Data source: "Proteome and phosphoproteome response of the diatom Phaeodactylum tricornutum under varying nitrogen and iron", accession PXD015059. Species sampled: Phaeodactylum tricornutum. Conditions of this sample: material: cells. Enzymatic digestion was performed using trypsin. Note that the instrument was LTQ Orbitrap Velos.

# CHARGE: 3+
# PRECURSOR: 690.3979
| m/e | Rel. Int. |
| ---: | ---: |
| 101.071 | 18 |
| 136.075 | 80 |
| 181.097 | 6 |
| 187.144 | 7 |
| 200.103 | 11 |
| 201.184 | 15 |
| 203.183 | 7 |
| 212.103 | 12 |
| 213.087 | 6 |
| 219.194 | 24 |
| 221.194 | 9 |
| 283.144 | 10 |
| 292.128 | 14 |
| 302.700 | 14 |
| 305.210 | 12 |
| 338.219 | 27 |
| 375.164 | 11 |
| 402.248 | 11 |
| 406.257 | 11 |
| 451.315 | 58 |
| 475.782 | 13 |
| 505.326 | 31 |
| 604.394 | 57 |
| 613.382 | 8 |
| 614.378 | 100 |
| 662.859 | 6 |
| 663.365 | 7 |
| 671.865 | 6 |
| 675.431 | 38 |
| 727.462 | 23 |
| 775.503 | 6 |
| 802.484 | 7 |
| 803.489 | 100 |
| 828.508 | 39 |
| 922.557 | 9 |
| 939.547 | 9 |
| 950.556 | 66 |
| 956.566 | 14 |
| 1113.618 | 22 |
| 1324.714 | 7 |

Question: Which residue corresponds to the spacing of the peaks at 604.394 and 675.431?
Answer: For a gap of 71.037, the match is alanine (A), with residue mass 71.037.

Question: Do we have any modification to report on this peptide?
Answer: Yes (an iTRAQ 8-plex tag on the N-terminus and an iTRAQ 8-plex tag on K12).

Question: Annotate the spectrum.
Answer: 451.315 -> y1 +K(itraq8), 614.378 -> y2 +Y, 727.462 -> y3 +L, 828.508 -> y4 +T, 956.566 -> y5 +Q, 406.257 -> b1 +(itraq8)-T, 505.326 -> b2 +V, 604.394 -> b3 +V, 675.431 -> b4 +A, 803.489 -> b5 +Q, 950.556 -> b6 +F, 1113.618 -> b7 +Y, 939.547 -> y5-NH3, 1324.714 -> b9-H2O, 922.557 -> a6, 200.103 -> int AQ, 292.128 -> int YQ, 101.071 -> imm Q, 136.075 -> imm Y, 305.210 -> cleaved tag

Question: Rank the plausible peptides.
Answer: (itraq8)-TVVAQFYQTLYK(itraq8)
Reliability: 99%

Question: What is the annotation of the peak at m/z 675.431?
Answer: The identity of the m/z 675.431 peak is b4: the first 4 residues (TVVA), charge 1+.

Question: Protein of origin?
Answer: Uncharacterized protein (PHATRDRAFT_44638, B7FUR9), residues 267 to 278.

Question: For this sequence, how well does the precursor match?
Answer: We calculate m/z 690.4012, so the error is -4.8 ppm.

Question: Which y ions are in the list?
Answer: y1, y2, y3, y4 and y5.